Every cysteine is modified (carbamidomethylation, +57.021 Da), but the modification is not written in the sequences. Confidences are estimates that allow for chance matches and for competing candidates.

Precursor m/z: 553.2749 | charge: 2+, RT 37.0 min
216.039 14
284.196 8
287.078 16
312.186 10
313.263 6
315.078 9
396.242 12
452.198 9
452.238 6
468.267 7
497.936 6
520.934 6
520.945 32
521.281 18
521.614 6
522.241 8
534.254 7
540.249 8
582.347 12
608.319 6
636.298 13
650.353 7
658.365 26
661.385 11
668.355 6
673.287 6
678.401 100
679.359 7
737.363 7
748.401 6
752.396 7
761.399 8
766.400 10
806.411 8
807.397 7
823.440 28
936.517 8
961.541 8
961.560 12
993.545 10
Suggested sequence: Y[Phospho]ALPLVGHR
Posterior probability: 0.99
Mods: phosphorylation on Y1; Backbone bonds with an ion: 4 of 8; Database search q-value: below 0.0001; Taxon: Homo sapiens
Annotated peaks:
mz,ion
216.039,a1+
287.078,a2+
315.078,b2+
396.242,y7++
468.267,y4+
661.385,y6-NH3+
678.401,y6+
737.363,b6+

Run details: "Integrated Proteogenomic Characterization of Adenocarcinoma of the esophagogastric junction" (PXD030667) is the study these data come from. The sample is from Homo sapiens. Digestion: trypsin. Mass spectrometer used: autoflex.